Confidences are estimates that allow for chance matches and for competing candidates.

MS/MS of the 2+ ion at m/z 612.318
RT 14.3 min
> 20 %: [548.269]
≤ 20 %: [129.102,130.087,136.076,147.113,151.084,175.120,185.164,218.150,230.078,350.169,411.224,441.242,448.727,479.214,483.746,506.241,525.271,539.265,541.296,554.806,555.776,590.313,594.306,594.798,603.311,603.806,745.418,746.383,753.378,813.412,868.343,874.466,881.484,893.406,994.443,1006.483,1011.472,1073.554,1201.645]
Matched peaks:
| m/z | ion |
|---|---|
| 147.113 | y(1) |
| 218.150 | y(2) |
| 590.313 | y(6) |
| 753.378 | y(7) |
| 881.484 | y(8) |
| 441.242 | y(8)(2+) |
| 554.806 | y(11)(2+) |
| 230.078 | b(3) |
| 893.406 | b(9) |
| 1006.483 | b(10) |
| 539.265 | b(11)(2+) |
| 129.102 | y(1)-H2O |
| 130.087 | y(1)-NH3 |
| 603.311 | precursor-H2O(2+) |
| 603.806 | precursor-NH3(2+) |
| 136.076 | immonium Y |
Proposed peptide: DGGIKYSGDIAK
Estimated confidence: firm
Other contenders: -
Mods: none
Theoretical neutral mass: 1222.6194 Da
Explained intensity: 35%
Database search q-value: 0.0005
Protein match: Inosine-5'-monophosphate dehydrogenase (guaB, Q6M0Y5)
Position in protein: 344-355
Protein's organism: Methanococcus maripaludis
Neutral mass: 1222.621 Da
Order taken from the database: S7-D9

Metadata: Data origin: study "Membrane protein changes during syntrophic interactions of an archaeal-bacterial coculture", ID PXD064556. The study's record names Nitratidesulfovibrio vulgaris str. Hildenborough and Methanococcus maripaludis S2. Cleavage enzyme: trypsin. Recorded with HCD fragmentation (instrument: Orbitrap Exploris 480).